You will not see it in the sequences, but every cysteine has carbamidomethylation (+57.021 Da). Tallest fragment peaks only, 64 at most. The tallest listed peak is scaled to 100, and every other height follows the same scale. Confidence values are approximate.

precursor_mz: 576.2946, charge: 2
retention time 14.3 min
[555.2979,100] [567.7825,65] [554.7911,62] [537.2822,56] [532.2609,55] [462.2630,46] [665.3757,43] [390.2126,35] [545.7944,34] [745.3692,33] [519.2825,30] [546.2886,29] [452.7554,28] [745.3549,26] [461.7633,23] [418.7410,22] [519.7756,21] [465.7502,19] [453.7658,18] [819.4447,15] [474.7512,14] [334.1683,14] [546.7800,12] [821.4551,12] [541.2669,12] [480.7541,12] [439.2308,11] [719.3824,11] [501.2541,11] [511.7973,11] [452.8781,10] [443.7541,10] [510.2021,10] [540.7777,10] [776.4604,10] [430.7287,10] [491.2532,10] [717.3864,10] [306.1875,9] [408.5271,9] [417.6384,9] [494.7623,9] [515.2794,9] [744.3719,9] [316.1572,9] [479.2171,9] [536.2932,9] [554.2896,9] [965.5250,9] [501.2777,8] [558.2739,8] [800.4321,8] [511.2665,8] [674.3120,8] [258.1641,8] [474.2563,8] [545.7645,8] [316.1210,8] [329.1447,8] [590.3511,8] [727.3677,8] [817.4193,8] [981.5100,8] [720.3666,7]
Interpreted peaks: 390.2126: y3 | 537.2822: y4 | 665.3757: y5 | 418.7410: y6++ | 965.5250: y7 | 540.7777: y8++ | 819.4447: y6-NH3 | 474.2563: y7-H2O++ | 474.7512: y7-NH3++ | 532.2609: y8-NH3++ | 744.3719: b6-H2O | 745.3549: b6-NH3 | 567.7825: precursor-NH3++
Assignment: ADEK[+43.0058]KFWGK (prob. 0.85)
PTMs: carbamylation on K4
Molecular formula: C53H78N14O15
Calculated monoisotopic mass: 1150.5771 Da
Measured neutral mass: 1150.575 Da
Stretches of unproven order: W7-K9

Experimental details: The analysed material came from Ovis aries. Enzyme used for proteolysis: trypsin. What were the spectra measured on? timsTOF Pro.